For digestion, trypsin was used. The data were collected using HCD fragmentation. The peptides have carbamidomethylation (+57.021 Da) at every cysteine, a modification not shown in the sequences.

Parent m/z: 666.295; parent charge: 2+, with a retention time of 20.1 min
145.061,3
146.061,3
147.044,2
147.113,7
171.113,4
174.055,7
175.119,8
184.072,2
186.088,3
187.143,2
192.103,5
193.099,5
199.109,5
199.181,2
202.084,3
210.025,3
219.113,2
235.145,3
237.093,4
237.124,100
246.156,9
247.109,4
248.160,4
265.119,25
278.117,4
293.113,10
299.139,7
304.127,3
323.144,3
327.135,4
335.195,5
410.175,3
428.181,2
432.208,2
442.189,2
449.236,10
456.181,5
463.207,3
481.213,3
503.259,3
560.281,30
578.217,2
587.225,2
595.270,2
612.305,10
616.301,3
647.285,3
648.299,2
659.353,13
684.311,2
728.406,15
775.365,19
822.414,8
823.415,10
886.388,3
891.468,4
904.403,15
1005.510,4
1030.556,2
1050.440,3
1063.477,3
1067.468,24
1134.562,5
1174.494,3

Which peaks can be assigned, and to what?
  147.113 y1 +K
  248.160 y2 +T
  335.195 y3 +S
  449.236 y4 +N
  612.305 y5 +Y
  775.365 y6 +Y
  904.403 y7 +E
  1067.468 y8 +Y
  265.119 b2 +TY
  428.181 b3 +Y
  432.208 y4-NH3
  595.270 y5-NH3
  886.388 y7-H2O
  1050.440 y8-NH3
  247.109 b2-H2O
  410.175 b3-H2O
  237.124 a2
  184.072 internal-NS-H2O
  202.084 internal-NS
  293.113 internal-YE
  299.139 internal-YY-CO
  327.135 internal-YY
  456.181 internal-YYE

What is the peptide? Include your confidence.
{"TYYEYYNSTK": "99%"}
Probable second peptide in the scan: TPENYPNAGLTR [z=2] - y1 175.119, b2 199.109, y7 728.406, y8 891.468, y9 1005.510, y10 1134.562